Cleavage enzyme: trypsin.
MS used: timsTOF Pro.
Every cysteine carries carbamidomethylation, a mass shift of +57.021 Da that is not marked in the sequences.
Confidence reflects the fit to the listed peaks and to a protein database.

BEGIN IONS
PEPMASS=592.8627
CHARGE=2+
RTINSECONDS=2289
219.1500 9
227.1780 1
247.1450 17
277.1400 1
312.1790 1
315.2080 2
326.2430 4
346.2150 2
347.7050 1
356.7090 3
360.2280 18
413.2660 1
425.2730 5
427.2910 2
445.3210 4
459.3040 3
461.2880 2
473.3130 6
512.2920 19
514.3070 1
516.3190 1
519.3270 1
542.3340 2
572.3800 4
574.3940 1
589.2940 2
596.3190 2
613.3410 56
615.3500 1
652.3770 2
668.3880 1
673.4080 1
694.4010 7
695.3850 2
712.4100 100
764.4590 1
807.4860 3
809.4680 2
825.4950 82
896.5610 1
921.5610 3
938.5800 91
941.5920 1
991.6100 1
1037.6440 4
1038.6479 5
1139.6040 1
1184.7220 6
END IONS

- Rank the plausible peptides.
  FVIIVTSLHR
Reliability: confident

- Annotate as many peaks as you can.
    712.4100 y6
  938.5800 y8
  825.4950 y7
  613.3410 y5
  512.2920 y4
  360.2280 b3
  247.1450 b2
  219.1500 a2
  694.4010 y6-18
  473.3130 b4
  1184.7220 p
  1038.6479 y9 isotope
  1037.6440 y9
  326.2430 internal-VII
  572.3800 b5
  445.3210 a4
  356.7090 y6(2+)
  807.4860 y7-18
  596.3190 y5-17
  695.3850 y6-17
  427.2910 internal-IIVT
  312.1790 y2
  519.3270 y9(2+)
  347.7050 y6-18(2+)